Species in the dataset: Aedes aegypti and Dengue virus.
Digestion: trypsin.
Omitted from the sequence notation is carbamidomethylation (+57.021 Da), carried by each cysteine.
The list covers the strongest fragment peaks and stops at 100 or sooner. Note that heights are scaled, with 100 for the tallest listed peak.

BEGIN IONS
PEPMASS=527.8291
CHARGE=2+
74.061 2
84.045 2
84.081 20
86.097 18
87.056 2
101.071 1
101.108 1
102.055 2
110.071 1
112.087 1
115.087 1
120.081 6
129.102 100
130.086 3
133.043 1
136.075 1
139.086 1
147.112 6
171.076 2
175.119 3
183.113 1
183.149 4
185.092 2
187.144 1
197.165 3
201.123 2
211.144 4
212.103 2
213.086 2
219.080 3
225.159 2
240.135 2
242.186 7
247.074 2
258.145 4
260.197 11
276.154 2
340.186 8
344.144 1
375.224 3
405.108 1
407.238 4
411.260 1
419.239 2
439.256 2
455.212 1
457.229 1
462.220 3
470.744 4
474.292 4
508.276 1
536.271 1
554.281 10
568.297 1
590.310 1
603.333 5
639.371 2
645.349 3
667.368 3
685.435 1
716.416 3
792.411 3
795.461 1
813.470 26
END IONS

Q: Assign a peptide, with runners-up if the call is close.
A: LKPLEVDLK - 0.99

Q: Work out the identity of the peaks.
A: 84.045 (imm E-H2O), 84.081 (imm K-NH3), 86.097 (imm L/I), 101.108 (imm K), 102.055 (imm E), 129.102 (y(1)-H2O), 130.086 (y(1)-NH3), 147.112 (y(1)), 225.159 (b(2)-NH3), 242.186 (b(2)), 260.197 (y(2)), 340.186 (internal PLE), 344.144 (internal EVD), 375.224 (y(3)), 407.238 (y(7)^2), 439.256 (internal PLEV), 457.229 (internal LEVD), 474.292 (y(4)), 554.281 (internal PLEVD), 603.333 (y(5)), 667.368 (internal PLEVDL), 716.416 (y(6)), 795.461 (b(7)), 813.470 (y(7))

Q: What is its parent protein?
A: GOLD domain-containing protein (5567722, A0A6I8TZL9, Aedes aegypti), residues 138 to 146; the same sequence is also encoded elsewhere (other genes: 1).